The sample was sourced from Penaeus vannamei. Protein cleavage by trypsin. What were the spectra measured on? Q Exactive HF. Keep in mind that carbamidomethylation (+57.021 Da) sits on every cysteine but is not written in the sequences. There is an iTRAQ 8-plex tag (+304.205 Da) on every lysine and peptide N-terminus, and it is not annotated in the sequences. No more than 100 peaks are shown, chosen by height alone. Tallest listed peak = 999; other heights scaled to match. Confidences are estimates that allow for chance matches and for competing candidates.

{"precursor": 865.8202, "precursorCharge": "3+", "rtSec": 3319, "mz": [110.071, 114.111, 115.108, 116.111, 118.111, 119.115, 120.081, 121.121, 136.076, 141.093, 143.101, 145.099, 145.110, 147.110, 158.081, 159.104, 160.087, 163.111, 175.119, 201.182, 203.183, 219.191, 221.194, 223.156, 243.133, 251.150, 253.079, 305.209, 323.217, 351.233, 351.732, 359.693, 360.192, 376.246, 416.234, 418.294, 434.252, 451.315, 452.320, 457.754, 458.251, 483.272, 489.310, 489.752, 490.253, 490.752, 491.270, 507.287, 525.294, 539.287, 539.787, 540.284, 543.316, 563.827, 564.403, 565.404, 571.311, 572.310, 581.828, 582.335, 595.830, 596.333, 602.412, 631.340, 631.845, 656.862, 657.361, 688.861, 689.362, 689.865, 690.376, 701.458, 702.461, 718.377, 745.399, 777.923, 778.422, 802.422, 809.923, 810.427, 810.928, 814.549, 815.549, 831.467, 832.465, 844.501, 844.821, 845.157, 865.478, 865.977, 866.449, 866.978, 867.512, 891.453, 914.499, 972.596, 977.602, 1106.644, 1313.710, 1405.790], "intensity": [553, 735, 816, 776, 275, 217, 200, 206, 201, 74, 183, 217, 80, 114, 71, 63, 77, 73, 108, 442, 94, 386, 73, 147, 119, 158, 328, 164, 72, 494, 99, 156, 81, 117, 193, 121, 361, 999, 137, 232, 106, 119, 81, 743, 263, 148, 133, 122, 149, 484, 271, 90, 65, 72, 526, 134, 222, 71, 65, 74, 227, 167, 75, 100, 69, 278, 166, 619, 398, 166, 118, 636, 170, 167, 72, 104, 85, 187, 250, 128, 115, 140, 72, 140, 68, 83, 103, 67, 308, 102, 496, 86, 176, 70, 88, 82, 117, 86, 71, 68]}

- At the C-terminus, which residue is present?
  It is lysine (K).

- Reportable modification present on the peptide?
  Yes. Modification entry: oxidation on M5.

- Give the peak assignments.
  y1 +K = 451.315, y2 +I = 564.403, y3 +H = 701.458, y3^2 = 351.233, y4 +I = 814.549, y5 +Y = 977.602, y5^2 = 489.310, y6 +E = 1106.644, y9 +ADL = 1405.790, b1 +E = 434.252, b2 +H = 571.311, b3 +F = 718.377, b3^2 = 359.693, b4 +L = 831.467, b4^2 = 416.234, b5^2 +M[+15.9949] = 489.752, b6^2 +V = 539.287, b7^2 +L = 595.830, b8^2 +A = 631.340, b9^2 +D = 688.861, b10^2 +L = 745.399, b11^2 +E = 809.923, b12^2 +Y = 891.453, b5-CH4SO = 914.499, a2 = 543.316, a3 = 690.376, internal IH-CO = 223.156, internal LE = 243.133, internal IH = 251.150, internal LM[+15.9949]V = 360.192, immonium H = 110.071, immonium Y = 136.076, cleaved tag = 305.209, reporter ion = 114.111, reporter ion = 115.108, reporter ion = 116.111, reporter ion = 118.111, reporter ion = 119.115, reporter ion = 121.121, y3^2 M+1 = 351.732, y1 M+1 = 452.320, b5^2 M+1 = 490.253, b5^2 M+2 = 490.752, b6^2 M+1 = 539.787, b6^2 M+2 = 540.284, y2 M+1 = 565.404, b2 M+1 = 572.310, b7^2 M+1 = 596.333, b8^2 M+1 = 631.845, b9^2 M+1 = 689.362, b9^2 M+2 = 689.865, y3 M+1 = 702.461, b11^2 M+1 = 810.427, b11^2 M+2 = 810.928, y4 M+1 = 815.549, b4 M+1 = 832.465

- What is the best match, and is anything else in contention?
  #1 EHFLM[+15.9949]VLADLEYIHIK: 99%

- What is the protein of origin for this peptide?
  Putative basement membrane-specific heparan sulfate proteoglycan core protein isoform X11 (C7M84_005268, A0A3R7SUV3), residues 152 to 167.

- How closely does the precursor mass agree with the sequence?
  We calculate m/z 865.8203, so the error is -0.2 ppm.

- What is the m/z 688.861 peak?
  The peak at m/z 688.861 is assigned to b9^2, which represents the first 9 residues (EHFLMVLAD), charge 2+.